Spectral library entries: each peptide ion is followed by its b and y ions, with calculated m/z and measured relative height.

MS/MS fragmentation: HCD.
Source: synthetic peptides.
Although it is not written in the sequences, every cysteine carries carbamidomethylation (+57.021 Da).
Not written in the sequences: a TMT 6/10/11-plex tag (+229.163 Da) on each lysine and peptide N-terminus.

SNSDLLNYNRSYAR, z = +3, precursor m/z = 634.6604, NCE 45
175.119	36	y1
246.156	5	y2
317.202	7	b1
409.219	5	y3
431.245	10	b2
465.233	1	y7^2
496.251	12	y4
518.277	11	b3
522.255	2	y8^2
578.797	1	y9^2
633.304	100	b4
635.339	12	y10^2
746.388	21	b5
859.472	5	b6
973.515	4	b7

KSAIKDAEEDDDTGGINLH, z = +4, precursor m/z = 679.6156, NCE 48
156.077	100	y1
269.161	8	y2
294.218	3	b1^2
337.734	4	b2^2
373.252	9	b3^2
383.204	2	y3
405.951	3	b5^3
429.794	3	b4^2
444.294	25	b6^3
467.973	4	b7^3
510.987	9	b8^3
554.001	3	b9^3
587.428	4	b1
592.343	7	b10^3
608.423	2	b5^2
630.686	8	b11^3
665.937	14	b6^2
669.028	10	b12^3
674.460	4	b2
701.455	3	b7^2
745.497	6	b3
765.977	3	b8^2
858.581	3	b4
888.011	3	b10^2
945.525	2	b11^2
1003.038	3	b12^2

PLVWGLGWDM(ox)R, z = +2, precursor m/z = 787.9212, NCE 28
175.119	7	y1
322.154	100	y2
437.181	2	y3
440.307	18	b2
539.375	37	b3
680.282	4	y5
725.455	18	b4
782.476	8	b5
793.366	3	y6
850.388	9	y7
895.560	10	b6
952.582	4	b7
1036.467	7	y8
1135.535	3	y9
1138.661	3	b8
1253.688	36	b9